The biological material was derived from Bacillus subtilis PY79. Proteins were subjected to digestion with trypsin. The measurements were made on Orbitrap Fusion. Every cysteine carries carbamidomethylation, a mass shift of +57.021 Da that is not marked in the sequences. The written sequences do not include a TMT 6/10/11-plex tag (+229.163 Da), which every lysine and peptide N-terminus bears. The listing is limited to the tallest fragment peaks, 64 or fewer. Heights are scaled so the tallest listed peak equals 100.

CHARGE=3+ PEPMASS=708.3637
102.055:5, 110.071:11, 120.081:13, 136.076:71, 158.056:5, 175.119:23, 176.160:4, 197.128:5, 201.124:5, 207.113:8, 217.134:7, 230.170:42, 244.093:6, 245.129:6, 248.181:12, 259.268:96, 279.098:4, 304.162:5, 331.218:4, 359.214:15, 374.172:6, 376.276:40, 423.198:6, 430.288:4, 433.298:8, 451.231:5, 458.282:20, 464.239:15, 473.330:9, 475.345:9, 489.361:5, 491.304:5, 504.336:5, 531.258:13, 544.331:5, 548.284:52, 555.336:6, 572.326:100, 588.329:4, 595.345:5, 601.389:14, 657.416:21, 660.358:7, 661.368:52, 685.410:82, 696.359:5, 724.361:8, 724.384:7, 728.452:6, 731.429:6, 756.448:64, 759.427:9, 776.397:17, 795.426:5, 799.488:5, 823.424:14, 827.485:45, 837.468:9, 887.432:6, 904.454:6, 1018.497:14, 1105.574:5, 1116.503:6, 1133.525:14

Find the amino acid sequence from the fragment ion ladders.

Given a precursor m/z of 708.3637 and a charge of 3+, the neutral mass equals 2122.069 Da.

y series, read from the C-terminus, beginning at water plus a proton (19.018):
y1 175.119: +156.101 = R
y2 304.162: +129.043 = E
y3 451.231: +147.069 = F
y4 548.284: +97.053 = P
y5 661.368: +113.084 = L/I
y6 776.397: +115.029 = D
y7 904.454: +128.057 = Q
y8 1018.497: +114.043 = N
y9 1133.525: +115.028 = D
MH+ exceeds the last y ion by 989.55, corresponding to an unresolved gap

b ladder, read from the N-terminal end, beginning with a proton (1.007):
b1 359.214: +358.207 = E with the terminal +229.16
b2 458.282: +99.068 = V
b3 572.326: +114.044 = N
b4 685.410: +113.084 = L/I
b5 756.448: +71.038 = A
b6 827.485: +71.037 = A
b8 1105.574: +278.089 = a gap consistent with D + Y, or F + M, or M + M(+15.99)

The complement of y 1133.525 lies 163.07 from b 827.485: Y

The peptide EVNLAAYDNQDLPFER is the match, with a theoretical mass of 2122.053 Da. Note that the steps do not separate L from I.

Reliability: 0.90
Explained peaks: 102.055 = immonium E, 120.081 = immonium F, 136.076 = immonium Y, 175.119 = y1, 217.134 = internal-PF-CO, 230.170 = intact tag, 244.093 = internal-QD, 245.129 = internal-PF, 279.098 = internal-YD, 304.162 = y2, 331.218 = a1, 359.214 = b1, 374.172 = internal-PFE, 430.288 = a2, 451.231 = y3, 458.282 = b2, 531.258 = y4-NH3, 544.331 = a3, 548.284 = y4, 572.326 = b3, 657.416 = a4, 661.368 = y5, 685.410 = b4, 728.452 = a5, 756.448 = b5, 776.397 = y6, 799.488 = a6, 827.485 = b6, 887.432 = y7-NH3, 904.454 = y7, 1018.497 = y8, 1105.574 = b8, 1116.503 = y9-NH3, 1133.525 = y9